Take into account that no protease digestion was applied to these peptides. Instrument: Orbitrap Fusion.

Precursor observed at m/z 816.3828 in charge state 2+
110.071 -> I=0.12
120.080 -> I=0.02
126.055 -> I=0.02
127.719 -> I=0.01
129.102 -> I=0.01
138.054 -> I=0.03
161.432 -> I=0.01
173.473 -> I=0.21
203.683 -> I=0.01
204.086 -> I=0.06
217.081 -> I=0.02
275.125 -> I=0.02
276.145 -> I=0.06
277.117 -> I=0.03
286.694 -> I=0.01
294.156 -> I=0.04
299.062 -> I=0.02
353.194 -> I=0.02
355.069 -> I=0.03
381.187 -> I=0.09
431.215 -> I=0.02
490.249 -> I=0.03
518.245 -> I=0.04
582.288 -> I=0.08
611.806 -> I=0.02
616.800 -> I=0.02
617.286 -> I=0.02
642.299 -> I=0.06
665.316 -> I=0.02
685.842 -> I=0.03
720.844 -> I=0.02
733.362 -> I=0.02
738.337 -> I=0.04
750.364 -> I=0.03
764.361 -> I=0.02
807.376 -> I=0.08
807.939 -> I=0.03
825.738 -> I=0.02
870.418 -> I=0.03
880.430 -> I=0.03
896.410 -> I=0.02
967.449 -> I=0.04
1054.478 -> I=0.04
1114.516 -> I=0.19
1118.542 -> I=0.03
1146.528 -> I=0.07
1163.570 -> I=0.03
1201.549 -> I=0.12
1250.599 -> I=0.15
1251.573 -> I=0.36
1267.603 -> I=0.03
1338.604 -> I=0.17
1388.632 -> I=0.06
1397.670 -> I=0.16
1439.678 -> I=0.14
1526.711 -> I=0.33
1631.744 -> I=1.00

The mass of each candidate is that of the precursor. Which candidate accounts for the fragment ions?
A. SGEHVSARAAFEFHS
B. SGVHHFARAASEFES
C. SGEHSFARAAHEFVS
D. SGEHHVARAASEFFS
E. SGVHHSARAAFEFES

Option B: SGVHHFARAASEFES.

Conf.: probable
Close rivals: SGVHHFARAAESFES (outside chance)
Peak annotations under the best match: immonium H 110.071 | immonium F 120.080 | y2-H2O 217.081 | internal GVH 294.156 | a4 353.194 | b4 381.187 | internal GVHH 431.215 | a5 490.249 | b5 518.245 | b12-H2O²⁺ 616.800 | b12-NH3²⁺ 617.286 | b6 665.316 | prec-H2O²⁺ 807.376 | y8 896.410 | y9 967.449 | y10 1114.516 | b12 1250.599 | y11 1251.573 | y12 1388.632 | b13 1397.670 | b14 1526.711 | prec 1631.744